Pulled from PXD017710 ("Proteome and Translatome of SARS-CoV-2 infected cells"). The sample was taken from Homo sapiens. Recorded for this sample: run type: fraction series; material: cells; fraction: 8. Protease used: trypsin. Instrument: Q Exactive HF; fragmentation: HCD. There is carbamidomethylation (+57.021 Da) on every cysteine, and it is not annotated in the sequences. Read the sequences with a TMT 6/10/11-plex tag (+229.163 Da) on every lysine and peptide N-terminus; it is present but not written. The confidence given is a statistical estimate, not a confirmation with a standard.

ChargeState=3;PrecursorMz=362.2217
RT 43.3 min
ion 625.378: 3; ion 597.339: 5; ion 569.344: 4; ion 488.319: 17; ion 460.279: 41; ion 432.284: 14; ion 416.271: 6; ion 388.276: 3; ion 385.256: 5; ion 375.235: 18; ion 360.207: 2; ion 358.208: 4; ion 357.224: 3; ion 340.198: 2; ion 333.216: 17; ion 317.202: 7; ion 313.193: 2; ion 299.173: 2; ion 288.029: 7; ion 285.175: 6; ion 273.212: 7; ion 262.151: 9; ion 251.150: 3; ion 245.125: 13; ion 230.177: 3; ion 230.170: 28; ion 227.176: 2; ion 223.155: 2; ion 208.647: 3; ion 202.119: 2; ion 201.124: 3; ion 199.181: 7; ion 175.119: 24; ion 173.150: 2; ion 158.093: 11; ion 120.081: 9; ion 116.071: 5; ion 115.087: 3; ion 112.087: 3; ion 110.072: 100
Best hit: MVHLLSR
How sure: 0.99
Close rivals: none
Modified residues: only the fixed ones
Chemical formula: C45[13C]4H86N13[15N]O11S
Monoisotopic mass: 1083.6426 Da
Share of listed intensity explained: 82%
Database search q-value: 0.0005
Protein: Negative elongation factor C/D (NELFCD, Q8IXH7)
Protein positions: 500-506
Protein's organism: Homo sapiens
Neutral mass: 1083.643 Da
Residues whose order the peaks leave open: M1-V2
Explained peaks:
175.119,y1
262.151,y2
375.235,y3
488.319,y4
625.378,y5
313.193,y5²⁺
460.279,b2
597.339,b3
299.173,b3²⁺
158.093,y1-NH3
245.125,y2-NH3
357.224,y3-H2O
358.208,y3-NH3
333.216,a1
432.284,a2
569.344,a3
199.181,LL-CO internal
201.124,LS internal
223.155,HL-CO internal
227.176,LL internal
251.150,HL internal
110.072,Imm-H
112.087,Imm-R-NH3
230.170,intact tag